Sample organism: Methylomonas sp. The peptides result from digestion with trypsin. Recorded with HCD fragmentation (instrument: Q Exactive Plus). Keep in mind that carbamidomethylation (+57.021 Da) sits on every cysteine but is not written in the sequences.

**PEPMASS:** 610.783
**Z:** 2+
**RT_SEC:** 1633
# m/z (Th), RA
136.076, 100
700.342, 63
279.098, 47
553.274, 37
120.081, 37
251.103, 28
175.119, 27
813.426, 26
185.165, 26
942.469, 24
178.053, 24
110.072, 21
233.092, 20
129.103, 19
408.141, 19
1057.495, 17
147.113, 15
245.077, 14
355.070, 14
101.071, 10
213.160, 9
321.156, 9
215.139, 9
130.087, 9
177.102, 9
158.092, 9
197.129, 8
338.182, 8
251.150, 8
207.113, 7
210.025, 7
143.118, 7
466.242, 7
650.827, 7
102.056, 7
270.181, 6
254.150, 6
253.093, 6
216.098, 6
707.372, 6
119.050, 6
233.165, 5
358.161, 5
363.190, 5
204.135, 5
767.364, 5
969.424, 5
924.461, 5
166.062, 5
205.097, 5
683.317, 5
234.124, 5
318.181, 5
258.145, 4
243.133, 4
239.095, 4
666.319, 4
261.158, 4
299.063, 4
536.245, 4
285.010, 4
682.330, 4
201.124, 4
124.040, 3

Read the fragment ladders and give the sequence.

With a charge of 2+, the precursor at m/z 610.783 amounts to 1219.551 Da as a neutral molecule.

y ions read from the C-terminal end; the starting point is water plus a proton (19.018):
y1 175.119: +156.101 = R
y2 338.182: +163.063 = Y
y3 466.242: +128.060 = Q
y4 553.274: +87.032 = S
y5 700.342: +147.068 = F
y6 813.426: +113.084 = L/I
y7 942.469: +129.043 = E
y8 1057.495: +115.026 = D
Going from the last y ion to the whole peptide (MH+): 163.06 = Y

With a proton (1.007) as the starting point, the b ladder from the N-terminus reads:
b2 279.098: +278.091 = possibly D + Y, or F + M, or M + M(+15.99) (order not shown)
b3 408.141: +129.043 = E

The match is YDELFSQYR (calculated mass 1219.551 Da). Caveat: nothing in these steps tells L from I.

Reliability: high, 99%
Fragment matches: 101.071 -> Q immonium | 102.056 -> E immonium | 120.081 -> F immonium | 136.076 -> Y immonium | 158.092 -> y1-NH3 | 175.119 -> y1 | 215.139 -> internal-EL-CO | 216.098 -> internal-SQ | 233.165 -> internal-LF-CO | 243.133 -> internal-EL | 245.077 -> internal-DE | 251.103 -> a2 | 261.158 -> internal-LF | 279.098 -> b2 | 321.156 -> y2-NH3 | 338.182 -> y2 | 358.161 -> internal-DEL | 408.141 -> b3 | 466.242 -> y3 | 536.245 -> y4-NH3 | 553.274 -> y4 | 682.330 -> y5-H2O | 683.317 -> y5-NH3 | 700.342 -> y5 | 813.426 -> y6 | 924.461 -> y7-H2O | 942.469 -> y7 | 1057.495 -> y8